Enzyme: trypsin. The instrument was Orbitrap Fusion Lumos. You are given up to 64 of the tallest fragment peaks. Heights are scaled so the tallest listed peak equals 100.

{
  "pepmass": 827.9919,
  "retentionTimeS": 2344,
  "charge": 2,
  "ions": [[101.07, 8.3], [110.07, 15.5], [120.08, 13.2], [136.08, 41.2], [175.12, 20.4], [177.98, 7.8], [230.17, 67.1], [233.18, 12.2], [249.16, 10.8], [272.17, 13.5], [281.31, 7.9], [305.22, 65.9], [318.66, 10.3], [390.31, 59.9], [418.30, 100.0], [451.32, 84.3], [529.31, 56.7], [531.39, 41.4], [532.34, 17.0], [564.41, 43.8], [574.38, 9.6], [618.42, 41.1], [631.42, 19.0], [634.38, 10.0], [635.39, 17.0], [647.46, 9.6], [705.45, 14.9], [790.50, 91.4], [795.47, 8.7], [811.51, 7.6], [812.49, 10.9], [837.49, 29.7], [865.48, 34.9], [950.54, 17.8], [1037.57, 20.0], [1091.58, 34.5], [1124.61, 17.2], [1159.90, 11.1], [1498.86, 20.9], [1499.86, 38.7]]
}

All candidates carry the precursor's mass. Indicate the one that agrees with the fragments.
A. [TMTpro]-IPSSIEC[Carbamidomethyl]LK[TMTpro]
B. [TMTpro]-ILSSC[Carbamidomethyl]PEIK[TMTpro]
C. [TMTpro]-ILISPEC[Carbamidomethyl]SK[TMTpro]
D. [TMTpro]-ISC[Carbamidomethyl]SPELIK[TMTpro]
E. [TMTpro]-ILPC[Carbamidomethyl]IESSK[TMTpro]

B = [TMTpro]-ILSSC[Carbamidomethyl]PEIK[TMTpro].

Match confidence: 0.99
Labelled peaks:
  451.32 y1+
  564.41 y2+
  790.50 y4+
  950.54 y5+
  1037.57 y6+
  1124.61 y7+
  418.30 b1+
  531.39 b2+
  618.42 b3+
  705.45 b4+
  865.48 b5+
  1091.58 b7+
  390.31 a1+
  837.49 a5+
  305.22 intact tag